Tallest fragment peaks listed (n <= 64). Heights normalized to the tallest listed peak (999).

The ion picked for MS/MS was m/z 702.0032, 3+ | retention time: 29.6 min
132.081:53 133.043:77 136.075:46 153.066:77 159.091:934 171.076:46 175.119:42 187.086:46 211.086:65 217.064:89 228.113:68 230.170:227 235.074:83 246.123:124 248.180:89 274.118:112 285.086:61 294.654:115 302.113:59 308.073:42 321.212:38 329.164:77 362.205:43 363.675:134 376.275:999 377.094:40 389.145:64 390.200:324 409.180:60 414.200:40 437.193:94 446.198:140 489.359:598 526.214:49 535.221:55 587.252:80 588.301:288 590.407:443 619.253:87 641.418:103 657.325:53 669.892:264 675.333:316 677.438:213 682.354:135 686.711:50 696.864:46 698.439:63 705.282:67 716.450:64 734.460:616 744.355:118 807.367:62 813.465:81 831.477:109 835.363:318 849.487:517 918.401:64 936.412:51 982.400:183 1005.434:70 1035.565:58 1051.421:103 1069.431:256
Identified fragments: 376.275 is y1; 489.359 is y2; 590.407 is y3; 677.438 is y4; 734.460 is y5; 849.487 is y6; 1035.565 is y7; 390.200 is b1; 588.301 is b3; 675.333 is b4; 835.363 is b5; 982.400 is b6; 1069.431 is b7; 716.450 is y5-H2O; 831.477 is y6-H2O; 657.325 is b4-H2O; 918.401 is b6-CH4SO; 1005.434 is b7-CH4SO; 1051.421 is b7-H2O; 362.205 is a1; 807.367 is a5; 217.064 is int(M[Oxidation]S-H2O); 235.074 is int(M[Oxidation]S); 246.123 is int(SW-CO); 274.118 is int(SW); 302.113 is int(WD); 308.073 is int(C[Carbamidomethyl]M[Oxidation]); 389.145 is int(SWD); 133.043 is immonium C(cam); 159.091 is immonium W; 230.170 is tag ion
Interpretation: [TMT6plex]-C[Carbamidomethyl]PTSC[Carbamidomethyl]M[Oxidation]SWDGSTLK[TMT6plex]
Reliability: 99%
Formula: C82[13C]8H144N20[15N]2O29S3 | Theoretical neutral mass: 2102.9841 Da | Precursor error: +1.8 ppm | From protein: Dissimilatory-type sulfite reductase subunit alpha (dsrA, A0A6P1ZMT0) | Residues: 284-297 | Taxon: Oceanidesulfovibrio marinus | Precursor neutral mass: 2102.988 Da | Residues the ladder does not order: P2-T3

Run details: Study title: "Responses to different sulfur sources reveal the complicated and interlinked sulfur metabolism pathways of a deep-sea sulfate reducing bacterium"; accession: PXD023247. Sample: Oceanidesulfovibrio marinus. The sample: run type: fraction series; strain: CS1; material: cells. Digested with trypsin. Which instrument and fragmentation? Q Exactive Plus and HCD.